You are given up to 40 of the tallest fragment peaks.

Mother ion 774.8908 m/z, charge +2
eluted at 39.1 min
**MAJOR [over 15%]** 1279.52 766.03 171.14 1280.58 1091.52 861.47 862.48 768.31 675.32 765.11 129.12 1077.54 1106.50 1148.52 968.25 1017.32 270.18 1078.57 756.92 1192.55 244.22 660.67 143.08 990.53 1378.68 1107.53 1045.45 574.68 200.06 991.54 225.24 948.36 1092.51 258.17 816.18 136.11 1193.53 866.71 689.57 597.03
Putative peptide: VAVSDSESVSLSGSPK (confidence 0.99)
PTMs: none
Molecular formula: C64H109N17O27
Monoisotopic mass: 1547.7679 Da
Share of listed intensity explained: 53%
Backbone bonds with an ion: 8 of 15
Observed mass: 1547.767 Da
Fragment matches:
m/z 129.12: y(1)-H2O
m/z 143.08: a(2)
m/z 171.14: b(2)
m/z 244.22: y(2)
m/z 270.18: b(3)
m/z 597.03: y(12)^2+
m/z 675.32: y(7)
m/z 766.03: precursor-H2O^2+
m/z 861.47: y(9)
m/z 990.53: y(10)
m/z 991.54: y(10) isotope
m/z 1077.54: y(11)
m/z 1078.57: y(11) isotope
m/z 1192.55: y(12)
m/z 1193.53: y(12) isotope
m/z 1279.52: y(13)
m/z 1280.58: y(13) isotope
m/z 1378.68: y(14)

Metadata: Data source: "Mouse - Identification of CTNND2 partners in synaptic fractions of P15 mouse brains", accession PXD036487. Sample species: Mus musculus. Conditions of this sample: strain: Swiss; material: brain synaptic membrane fraction; time: postnatal day 15. The sample was digested using trypsin. Setup: Orbitrap Fusion, HCD. Fragment tolerance: 0.5 m/z.